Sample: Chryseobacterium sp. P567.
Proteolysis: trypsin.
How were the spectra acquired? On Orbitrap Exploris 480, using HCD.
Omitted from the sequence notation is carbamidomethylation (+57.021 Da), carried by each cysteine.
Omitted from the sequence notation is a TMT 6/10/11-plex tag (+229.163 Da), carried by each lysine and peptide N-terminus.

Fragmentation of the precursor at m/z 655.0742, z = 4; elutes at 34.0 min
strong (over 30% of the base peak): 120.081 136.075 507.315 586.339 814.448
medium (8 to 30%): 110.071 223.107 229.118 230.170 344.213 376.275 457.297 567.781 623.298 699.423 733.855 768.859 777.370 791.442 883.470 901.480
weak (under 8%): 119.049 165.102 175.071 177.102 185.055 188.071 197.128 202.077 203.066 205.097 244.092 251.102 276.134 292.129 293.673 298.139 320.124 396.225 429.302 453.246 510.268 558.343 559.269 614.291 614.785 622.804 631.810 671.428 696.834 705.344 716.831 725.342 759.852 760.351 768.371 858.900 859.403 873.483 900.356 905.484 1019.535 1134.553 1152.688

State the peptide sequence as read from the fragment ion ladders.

In neutral form, the 4+ precursor at m/z 655.0742 has a mass of 2616.268 Da.

The y series is read from the C-terminus and starts from water plus a proton (19.018):
y1 376.275: +357.257 = K(+229.16)
y2 507.315: +131.040 = M
y4 791.442: +284.127 = possibly F + H
y5 905.484: +114.042 = N
y6 1019.535: +114.051 = N
y7 1134.553: +115.018 = D
Subtracting the last y ion from MH+: 1482.72 = a stretch of undetermined residues

b series, N-terminal end first, starting from the mass of a proton (1.007):
b1 344.213: +343.206 = N with the terminal +229.16
b2 457.297: +113.084 = L/I
b3 586.339: +129.042 = E
b4 699.423: +113.084 = L/I
b5 814.448: +115.025 = D
b6 901.480: +87.032 = S

b 901.480 plus y 1134.553 differs from the neutral mass plus two protons by 582.25 = a stretch of undetermined residues

Sequence with mass gaps: NLELDS{582.25}DNN{284.127}MK. Any L could be I.

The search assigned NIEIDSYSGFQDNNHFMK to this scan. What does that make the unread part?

582.25 Da is YSGFQ, whose residues add up to 582.244.
284.127 Da is HF, whose residues add up to 284.127.
The peptide's calculated mass is 2616.268 Da.

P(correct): 99%
Labelled peaks: y1 (376.275), y2 (507.315), y4 (791.442), y4++ (396.225), y5 (905.484), y5++ (453.246), y6 (1019.535), y6++ (510.268), y7 (1134.553), y7++ (567.781), y8++ (631.810), y9++ (705.344), y10++ (733.855), y11++ (777.370), y12++ (858.900), b1 (344.213), b2 (457.297), b3 (586.339), b4 (699.423), b5 (814.448), b6 (901.480), y7-NH3++ (559.269), y8-H2O++ (622.804), y8-NH3++ (623.298), y9-NH3++ (696.834), y10-NH3++ (725.342), y11-H2O++ (768.371), y11-NH3++ (768.859), b6-H2O (883.470), a2 (429.302), a3 (558.343), a4 (671.428), a6 (873.483), internal DS-CO (175.071), internal GF-CO (177.102), internal DS-H2O (185.055), internal DS (203.066), internal GF (205.097), internal SY-CO (223.107), internal ID (229.118), internal QD (244.092), internal SY (251.102), internal FQ (276.134), internal SGF (292.129), imm. H (110.071), imm. F (120.081), imm. Y (136.075), intact tag (230.170), y12++ M+1 (859.403)